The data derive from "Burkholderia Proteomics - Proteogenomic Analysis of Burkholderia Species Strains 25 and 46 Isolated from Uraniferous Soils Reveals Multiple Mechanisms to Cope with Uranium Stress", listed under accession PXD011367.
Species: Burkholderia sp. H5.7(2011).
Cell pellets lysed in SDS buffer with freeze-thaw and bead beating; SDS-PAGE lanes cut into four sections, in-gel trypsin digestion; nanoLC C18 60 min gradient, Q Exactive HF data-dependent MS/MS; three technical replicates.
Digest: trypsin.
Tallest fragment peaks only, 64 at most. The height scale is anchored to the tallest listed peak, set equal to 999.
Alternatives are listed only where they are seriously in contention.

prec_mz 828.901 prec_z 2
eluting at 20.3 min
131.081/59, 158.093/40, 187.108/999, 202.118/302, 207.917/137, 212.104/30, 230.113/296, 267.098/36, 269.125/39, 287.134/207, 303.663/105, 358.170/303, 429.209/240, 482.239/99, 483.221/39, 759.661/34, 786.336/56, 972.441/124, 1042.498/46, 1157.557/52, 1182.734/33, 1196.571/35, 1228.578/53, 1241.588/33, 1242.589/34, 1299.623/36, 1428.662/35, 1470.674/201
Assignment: (cam)-TAGAAAGKPTGGTGGSGNPA 35%; or something unlisted 65%
Precursor neutral mass: 1655.787 Da
Peak annotations: 187.11 y2, 972.44 y12, 1157.56 y14, 1228.58 y15, 230.11 b2, 287.13 b3, 358.17 b4, 429.21 b5, 1299.62 b16, 1470.67 b18, 212.10 b2-H2O, 269.13 b3-H2O, 482.24 b6-H2O, 131.08 a1, 202.12 a2